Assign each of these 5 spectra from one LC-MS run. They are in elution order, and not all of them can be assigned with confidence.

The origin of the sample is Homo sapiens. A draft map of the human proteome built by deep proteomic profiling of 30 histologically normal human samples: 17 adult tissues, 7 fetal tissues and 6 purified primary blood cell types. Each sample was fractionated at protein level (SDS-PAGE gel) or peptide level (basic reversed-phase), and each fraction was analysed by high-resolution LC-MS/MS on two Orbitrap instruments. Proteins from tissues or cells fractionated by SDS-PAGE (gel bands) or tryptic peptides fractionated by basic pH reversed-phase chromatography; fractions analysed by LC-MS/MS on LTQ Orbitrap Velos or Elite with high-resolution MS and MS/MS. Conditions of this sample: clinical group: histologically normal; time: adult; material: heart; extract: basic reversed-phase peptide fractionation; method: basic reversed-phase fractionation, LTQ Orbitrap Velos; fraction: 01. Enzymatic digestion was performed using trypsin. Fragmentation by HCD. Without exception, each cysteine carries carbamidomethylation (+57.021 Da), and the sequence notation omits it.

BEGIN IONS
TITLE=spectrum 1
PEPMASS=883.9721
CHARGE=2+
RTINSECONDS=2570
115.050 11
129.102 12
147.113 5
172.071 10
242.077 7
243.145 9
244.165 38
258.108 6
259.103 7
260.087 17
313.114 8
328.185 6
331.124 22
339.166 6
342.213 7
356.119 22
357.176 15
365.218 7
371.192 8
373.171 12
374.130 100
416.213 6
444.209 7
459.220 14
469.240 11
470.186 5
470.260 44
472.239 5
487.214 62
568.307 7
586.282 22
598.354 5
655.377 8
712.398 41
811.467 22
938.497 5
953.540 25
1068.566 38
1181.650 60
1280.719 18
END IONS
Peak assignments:
115.050 → b1
129.102 → y1-H2O
147.113 → y1
172.071 → b2
242.077 → internal-GSD-H2O
243.145 → internal-GGK
244.165 → y2
258.108 → internal-DAA
259.103 → b3
260.087 → internal-GSD
328.185 → internal-DLV
342.213 → internal-VGGK
356.119 → b4-H2O
357.176 → internal-DAAV
371.192 → internal-LDAA
373.171 → internal-GSDL
374.130 → b4
459.220 → a5
470.260 → y4
487.214 → b5
586.282 → b6
598.354 → y5
655.377 → y6
712.398 → y7
811.467 → y8
953.540 → y10
1068.566 → y11
1181.650 → y12
1280.719 → y13
Proposed sequence: [+43.0058]-AGSDLVLDAAVGGKPEPK - very strong
Modifications: carbamylation on the N-terminus | Chemical formula: C76H127N21O27 | Theoretical neutral mass: 1765.9210 Da | Bonds covered: 15 of 17 | Residues the ladder does not order: P15-E16

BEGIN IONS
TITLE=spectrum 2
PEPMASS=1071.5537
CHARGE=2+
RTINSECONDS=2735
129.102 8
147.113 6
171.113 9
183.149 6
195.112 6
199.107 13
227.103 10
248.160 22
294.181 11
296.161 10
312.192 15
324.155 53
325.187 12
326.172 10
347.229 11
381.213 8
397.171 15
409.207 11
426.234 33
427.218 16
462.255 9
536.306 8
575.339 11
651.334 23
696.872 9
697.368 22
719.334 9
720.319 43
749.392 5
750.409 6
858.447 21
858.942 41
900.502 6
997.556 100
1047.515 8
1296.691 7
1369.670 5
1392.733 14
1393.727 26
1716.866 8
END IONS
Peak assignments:
129.102 → y1-H2O
147.113 → y1
171.113 → a2
195.112 → internal-PP
199.107 → b2
227.103 → internal-PE
248.160 → y2
294.181 → b3-H2O
312.192 → b3
324.155 → internal-PPE
325.187 → internal-PLN
326.172 → internal-PEV
347.229 → y3
397.171 → internal-PPSN[+0.9840]
409.207 → b4-NH3
426.234 → b4
462.255 → y4
536.306 → internal-PPEVL
575.339 → y5
651.334 → internal-PPEVLD
697.368 → y13^2
858.942 → y16^2
900.502 → y8
997.556 → y9
1393.727 → y13
1716.866 → y16
Proposed sequence: TPLNPPEPPSN[+0.9840]PPEVLDVTK - strong
Modifications: deamidation on N11 | Chemical formula: C96H152N22O33 | Theoretical neutral mass: 2141.0892 Da | Bonds covered: 11 of 19 | Residues the ladder does not order: T1-P2, P5-E7, P8-N11, P13-V15

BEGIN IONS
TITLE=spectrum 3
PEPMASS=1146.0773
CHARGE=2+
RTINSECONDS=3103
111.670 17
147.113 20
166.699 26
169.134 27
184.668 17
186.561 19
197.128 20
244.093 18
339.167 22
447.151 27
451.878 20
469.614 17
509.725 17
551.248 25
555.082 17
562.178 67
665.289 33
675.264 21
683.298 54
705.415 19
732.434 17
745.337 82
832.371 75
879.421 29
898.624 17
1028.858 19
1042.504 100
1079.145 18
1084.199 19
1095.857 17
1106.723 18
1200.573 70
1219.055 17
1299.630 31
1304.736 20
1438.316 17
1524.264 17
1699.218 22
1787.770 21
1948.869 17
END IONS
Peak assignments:
147.113 → y1
197.128 → a2
244.093 → internal-NE
339.167 → b3
551.248 → b5-H2O
665.289 → b7-H2O
683.298 → b7
745.337 → y6
832.371 → y7
879.421 → b9
1042.504 → y9
1200.573 → y11
1299.630 → y12
Proposed sequence: [-17.0265]-QLNETGGPVLVSAPISPEEQDK - strong
Modifications: cyclisation to pyroglutamate on the N-terminus | Chemical formula: C99H159N25O37 | Theoretical neutral mass: 2290.1329 Da | Bonds covered: 9 of 21 | Residues the ladder does not order: Q1-N3, E4-G7, P8-V9, S12-A13, P14-I15, P17-D21

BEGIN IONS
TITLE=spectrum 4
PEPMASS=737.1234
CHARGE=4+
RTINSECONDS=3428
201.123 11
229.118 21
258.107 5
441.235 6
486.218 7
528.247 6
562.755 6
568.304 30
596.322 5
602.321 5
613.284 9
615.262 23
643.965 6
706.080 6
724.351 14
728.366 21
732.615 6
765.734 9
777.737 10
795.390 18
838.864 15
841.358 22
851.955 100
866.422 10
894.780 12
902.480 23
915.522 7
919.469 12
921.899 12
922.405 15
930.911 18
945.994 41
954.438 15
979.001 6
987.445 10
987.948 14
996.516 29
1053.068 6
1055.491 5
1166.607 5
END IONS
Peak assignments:
201.123 → a2
229.118 → b2
258.107 → internal-EQ
441.235 → internal-PELT
486.218 → b4
568.304 → y15^3
615.262 → b5
732.615 → parent-H2O^4
777.737 → y21^3
841.358 → b7
851.955 → y15^2
902.480 → y16^2
945.994 → y17^2
954.438 → b8
996.516 → y18^2
1053.068 → y19^2
1055.491 → b9
Proposed sequence: VEEQEPELTSTPN[+0.9840]FVVEVIKNDDGKK - weak; alternatively VEEQEPELTSTPNFVVEVIKN[+0.9840]DDGKK - very weak
Positional isomers that this scan does not fully resolve.

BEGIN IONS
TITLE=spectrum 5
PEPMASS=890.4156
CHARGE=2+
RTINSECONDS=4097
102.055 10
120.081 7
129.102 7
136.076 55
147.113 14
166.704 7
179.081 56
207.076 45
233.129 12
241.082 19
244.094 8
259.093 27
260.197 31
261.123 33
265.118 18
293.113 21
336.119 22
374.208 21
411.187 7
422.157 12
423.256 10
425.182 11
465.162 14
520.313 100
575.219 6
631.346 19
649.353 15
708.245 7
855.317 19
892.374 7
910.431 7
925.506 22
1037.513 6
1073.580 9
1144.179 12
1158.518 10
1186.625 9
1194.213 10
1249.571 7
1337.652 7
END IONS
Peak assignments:
102.055 → imm(E)
120.081 → imm(F)
129.102 → y1-H2O
136.076 → imm(Y)
147.113 → y1
179.081 → a1
207.076 → b1
233.129 → internal-PY-CO
241.082 → internal-EE-H2O
244.094 → internal-EN
259.093 → internal-EE
260.197 → y2
261.123 → internal-PY
336.119 → b2
374.208 → internal-PYL
423.256 → y3
425.182 → internal-NFY
465.162 → b3
520.313 → y4
631.346 → y5-H2O
649.353 → y5
708.245 → b5
855.317 → b6
925.506 → y7
1186.625 → y9
Proposed sequence: [+43.0058]-YEEENFYLEPYLK - very strong
Modifications: carbamylation on the N-terminus | Chemical formula: C84H114N16O27 | Theoretical neutral mass: 1778.8039 Da | Bonds covered: 11 of 12 | Residues the ladder does not order: Y7-L8